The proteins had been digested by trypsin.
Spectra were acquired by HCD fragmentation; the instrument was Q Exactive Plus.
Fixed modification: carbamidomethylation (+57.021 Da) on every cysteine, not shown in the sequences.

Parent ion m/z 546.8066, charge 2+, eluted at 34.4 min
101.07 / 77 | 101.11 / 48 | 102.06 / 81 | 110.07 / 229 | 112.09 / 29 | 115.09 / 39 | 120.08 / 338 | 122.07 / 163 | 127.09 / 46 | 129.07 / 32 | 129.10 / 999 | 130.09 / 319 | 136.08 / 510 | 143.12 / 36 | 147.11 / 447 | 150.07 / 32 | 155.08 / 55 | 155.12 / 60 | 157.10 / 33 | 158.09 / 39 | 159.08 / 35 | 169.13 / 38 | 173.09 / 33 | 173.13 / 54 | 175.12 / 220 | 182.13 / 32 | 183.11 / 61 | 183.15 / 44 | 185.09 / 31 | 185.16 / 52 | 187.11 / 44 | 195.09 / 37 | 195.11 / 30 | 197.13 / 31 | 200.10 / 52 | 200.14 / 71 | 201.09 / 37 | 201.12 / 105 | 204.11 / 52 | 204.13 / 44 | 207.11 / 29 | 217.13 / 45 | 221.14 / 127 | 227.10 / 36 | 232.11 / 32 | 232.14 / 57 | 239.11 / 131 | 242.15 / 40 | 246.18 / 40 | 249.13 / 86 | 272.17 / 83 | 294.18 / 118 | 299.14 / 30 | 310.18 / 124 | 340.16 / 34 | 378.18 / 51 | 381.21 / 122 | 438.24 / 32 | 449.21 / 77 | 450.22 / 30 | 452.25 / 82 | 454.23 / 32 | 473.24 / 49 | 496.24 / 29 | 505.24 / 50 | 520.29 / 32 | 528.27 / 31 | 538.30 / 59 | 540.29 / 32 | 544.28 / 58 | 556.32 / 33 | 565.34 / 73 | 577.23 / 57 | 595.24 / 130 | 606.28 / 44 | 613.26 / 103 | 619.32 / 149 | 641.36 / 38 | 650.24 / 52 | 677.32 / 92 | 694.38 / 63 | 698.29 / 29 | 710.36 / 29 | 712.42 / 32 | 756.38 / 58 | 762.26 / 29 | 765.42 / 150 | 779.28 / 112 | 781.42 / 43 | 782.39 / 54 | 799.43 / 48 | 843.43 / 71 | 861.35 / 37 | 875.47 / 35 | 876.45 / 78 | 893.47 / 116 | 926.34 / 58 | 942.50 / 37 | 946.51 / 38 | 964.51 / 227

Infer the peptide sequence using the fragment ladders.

Precursor m/z 546.8066 at 2+ works out to 1091.599 Da neutral mass.

y ions read from the C-terminal end; the starting point is water plus a proton (19.018):
y1 147.11: +128.09 = K
y2 294.18: +147.07 = F
y3 381.21: +87.03 = S
y4 452.25: +71.04 = A
y5 565.34: +113.09 = L/I
y6 694.38: +129.04 = E
y7 765.42: +71.04 = A
y8 893.47: +128.05 = Q
y9 964.51: +71.04 = A
MH+ minus the last y ion: 128.10 = K

The b ladder begins at 1.007 (a proton) and is read from the N-terminus:
b2 200.14: +199.13 = tentatively A + K, order unknown
b? 528.27: +328.13 = a stretch of undetermined residues
b? 641.36: +113.09 = L/I
b? 799.43: +158.07 = tentatively A + S, or G + T, order unknown
b? 946.51: +147.08 = F
The whole peptide (MH+ - H2O) lies 128.09 above the last b ion, matching K

The matching sequence is KAQAELASFK, which has a calculated mass of 1091.598 Da. Caveat: nothing in these steps tells L from I.

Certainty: 0.99
Explained peaks: y1-H2O+ = 129.10 | y1+ = 147.11 | immonium F = 120.08 | y1-NH3+ = 130.09 | y9+ = 964.51 | y7+ = 765.42 | y3+ = 381.21 | y2+ = 294.18 | y8+ = 893.47 | y4+ = 452.25 | immonium E = 102.06 | y8-NH3+ = 876.45 | immonium Q = 101.07 | y5+ = 565.34 | b2+ = 200.14 | y6+ = 694.38 | b2-NH3+ = 183.11 | parent-NH3++ = 538.30 | b8+ = 799.43 | a1+ = 101.11 | b8-H2O+ = 781.42 | b9+ = 946.51 | b6+ = 641.36 | b2-H2O+ = 182.13 | y8-H2O++ = 438.24 | b5+ = 528.27